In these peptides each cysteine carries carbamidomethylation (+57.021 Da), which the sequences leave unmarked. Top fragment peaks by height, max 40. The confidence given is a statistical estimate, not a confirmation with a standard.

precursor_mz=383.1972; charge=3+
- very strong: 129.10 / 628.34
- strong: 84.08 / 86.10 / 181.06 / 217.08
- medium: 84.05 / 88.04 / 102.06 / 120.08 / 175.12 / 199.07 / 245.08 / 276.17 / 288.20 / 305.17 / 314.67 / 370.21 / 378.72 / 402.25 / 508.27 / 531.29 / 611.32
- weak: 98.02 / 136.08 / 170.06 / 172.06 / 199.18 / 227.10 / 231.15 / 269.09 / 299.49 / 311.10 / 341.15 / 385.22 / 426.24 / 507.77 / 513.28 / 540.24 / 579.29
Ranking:
  DEFKPENIR (confident, 99%)
Chemical formula: C50H78N14O17
Theoretical neutral mass: 1146.5669 Da
Precursor error: +2.5 ppm
Matched intensity: 66%
Backbone bonds with an ion: 7 of 8
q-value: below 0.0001
Observed mass: 1146.570 Da
Marked peaks: 84.05 (E-H2O immonium) | 84.08 (K-NH3 immonium) | 86.10 (L/I immonium) | 88.04 (a1+) | 102.06 (E immonium) | 120.08 (F immonium) | 175.12 (y1+) | 217.08 (a2+) | 227.10 (int. PE) | 245.08 (b2+) | 276.17 (int. FK) | 288.20 (y2+) | 314.67 (y5++) | 341.15 (int. PEN) | 370.21 (y6-NH3++) | 378.72 (y6++) | 385.22 (y3-NH3+) | 402.25 (y3+) | 507.77 (y8-H2O++) | 513.28 (y4-H2O+) | 531.29 (y4+) | 611.32 (y5-NH3+) | 628.34 (y5+)

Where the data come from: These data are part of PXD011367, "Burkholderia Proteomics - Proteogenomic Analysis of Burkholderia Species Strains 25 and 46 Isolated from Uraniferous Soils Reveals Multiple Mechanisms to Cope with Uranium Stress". Species of origin: Burkholderia sp. H5.7(2011). The sample: strain: SRS-46; genome: SAMN08567954; material: cells; treatment: untreated (no uranium); dose: 0 µM uranium; time: 1 day; medium: 4 M medium with 0.04% yeast extract. The digesting enzyme was trypsin. Acquisition was done on Q Exactive.